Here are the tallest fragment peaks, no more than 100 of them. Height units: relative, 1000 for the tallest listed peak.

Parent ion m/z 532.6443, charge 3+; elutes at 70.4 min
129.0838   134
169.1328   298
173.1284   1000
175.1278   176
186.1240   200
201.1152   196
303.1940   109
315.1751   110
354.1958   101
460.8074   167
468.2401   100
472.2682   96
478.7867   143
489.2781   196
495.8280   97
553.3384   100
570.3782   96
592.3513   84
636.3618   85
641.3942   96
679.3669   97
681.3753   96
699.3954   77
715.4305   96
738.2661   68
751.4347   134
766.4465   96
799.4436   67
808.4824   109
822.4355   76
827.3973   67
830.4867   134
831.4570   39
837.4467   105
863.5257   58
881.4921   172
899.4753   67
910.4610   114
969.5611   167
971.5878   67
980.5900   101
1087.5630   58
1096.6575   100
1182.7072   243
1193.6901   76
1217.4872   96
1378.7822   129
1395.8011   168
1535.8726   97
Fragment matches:
489.2781 y(5)
830.4867 y(8) +DLL
1182.7072 y(11) +PVR
641.3942 y(12) 2+ +V
1395.8011 y(13) +N
315.1751 b(3) +SLN
766.4465 b(7)
881.4921 b(8) +D
129.0838 y(2)-NH3 2+
969.5611 y(9)-NH3
1378.7822 y(13)-NH3
592.3513 b(6)-H2O
173.1284 a(2)
Best hit: SLNVPVRDLLGGTVR
Probability: 90%
Mass error: -2.8 ppm
Explained intensity: 42%
Protein: O-succinylbenzoate synthase and related enzymes (Cgl2401, Q8NN12)
Position in protein: 119-133
Species: Corynebacterium glutamicum

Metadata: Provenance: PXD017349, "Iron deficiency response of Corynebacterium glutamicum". Derived from Corynebacterium glutamicum ATCC 13032. The digest was prepared with trypsin. Instrument used: TripleTOF 6600.